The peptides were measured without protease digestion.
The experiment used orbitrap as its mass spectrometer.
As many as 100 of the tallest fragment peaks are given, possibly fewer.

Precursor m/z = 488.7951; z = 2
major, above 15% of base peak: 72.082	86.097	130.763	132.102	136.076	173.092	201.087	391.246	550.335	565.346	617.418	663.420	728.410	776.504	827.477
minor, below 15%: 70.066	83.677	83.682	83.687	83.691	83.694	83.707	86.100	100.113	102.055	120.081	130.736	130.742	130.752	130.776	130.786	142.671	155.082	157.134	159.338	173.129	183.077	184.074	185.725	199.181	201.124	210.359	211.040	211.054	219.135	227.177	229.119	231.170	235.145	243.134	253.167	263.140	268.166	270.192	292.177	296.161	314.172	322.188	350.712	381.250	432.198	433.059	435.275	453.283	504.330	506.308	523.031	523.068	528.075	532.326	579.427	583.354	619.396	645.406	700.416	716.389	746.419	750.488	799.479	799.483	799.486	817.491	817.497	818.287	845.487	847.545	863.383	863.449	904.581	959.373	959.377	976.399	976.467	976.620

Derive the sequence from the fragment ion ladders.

The precursor ion (m/z 488.7951, charge 2+) has a neutral mass of 975.576 Da.

y ions: C-terminus first, starting mass water plus a proton (19.018):
y1 132.102: +113.084 = L/I
y2 231.170: +99.068 = V
y4 550.335: +319.165 = tentatively R + Y, order unknown
y5 663.420: +113.085 = L/I
y6 776.504: +113.084 = L/I
y7 847.545: +71.041 = A
Interval from the last y ion to the full peptide (MH+): 129.04 = E

b series, N-terminal end first, starting from the mass of a proton (1.007):
b2 201.087: +200.080 = tentatively A + E, or C + P, order unknown
b3 314.172: +113.085 = L/I
b5 583.354: +269.182 = tentatively L/I + R, order unknown
b6 746.419: +163.065 = Y
b7 845.487: +99.068 = V
What remains between the final b ion and the whole peptide (MH+, less water)? 113.09 = L/I

From b 583.354, y 550.335 and the neutral mass: 156.10 = R

Sequence matched: EALLRYVL (theoretical mass 975.575 Da). Caveat: nothing in these steps tells L from I.

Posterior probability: 0.99
Annotation: 72.082 = V immonium | 86.097 = L/I immonium | 102.055 = a1 | 132.102 = y1 | 136.076 = Y immonium | 173.092 = a2 | 183.077 = b2-H2O | 199.181 = int LL-CO | 201.087 = b2 | 227.177 = int LL | 231.170 = y2 | 235.145 = int YV-CO | 263.140 = int YV | 270.192 = int LR | 296.161 = b3-H2O | 314.172 = b3 | 532.326 = y4-H2O | 550.335 = y4 | 565.346 = b5-H2O | 583.354 = b5 | 663.420 = y5 | 728.410 = b6-H2O | 746.419 = b6 | 776.504 = y6 | 817.497 = a7 | 827.477 = b7-H2O | 845.487 = b7 | 847.545 = y7